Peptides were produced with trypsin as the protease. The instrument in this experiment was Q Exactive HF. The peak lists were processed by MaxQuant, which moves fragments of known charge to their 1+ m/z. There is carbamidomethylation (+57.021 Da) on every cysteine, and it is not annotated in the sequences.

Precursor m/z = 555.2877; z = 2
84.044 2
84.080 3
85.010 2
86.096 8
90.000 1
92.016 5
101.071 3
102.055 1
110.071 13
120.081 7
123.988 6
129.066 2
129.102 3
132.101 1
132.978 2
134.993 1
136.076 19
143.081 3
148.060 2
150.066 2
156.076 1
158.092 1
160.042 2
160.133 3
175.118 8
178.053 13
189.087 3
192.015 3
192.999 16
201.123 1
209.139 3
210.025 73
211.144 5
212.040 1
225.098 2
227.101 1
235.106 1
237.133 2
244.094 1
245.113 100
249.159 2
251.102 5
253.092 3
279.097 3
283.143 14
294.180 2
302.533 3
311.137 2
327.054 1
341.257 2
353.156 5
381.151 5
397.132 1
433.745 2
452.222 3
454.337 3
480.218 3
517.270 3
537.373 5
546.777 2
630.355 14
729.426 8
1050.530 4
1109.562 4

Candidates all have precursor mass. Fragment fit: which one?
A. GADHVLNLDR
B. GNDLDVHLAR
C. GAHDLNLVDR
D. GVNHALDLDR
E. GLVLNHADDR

The answer is A. Per candidate, the matched b and y ions number 9 for A, 1 for B, 4 for C, 1 for D and 1 for E.

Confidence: confident, 99%
Peak labels:
- 630.355: y5
- 110.071: imm H
- 175.118: y1
- 729.426: y6
- 86.096: imm L/I
- 353.156: a4
- 381.151: b4
- 1109.562: p
- 101.071: a2
- 452.222: a5
- 480.218: b5
- 517.270: y4
- 129.066: b2
- 546.777: p-NH3 2+
- 433.745: y7 2+
- 158.092: y1-NH3
- 244.094: b3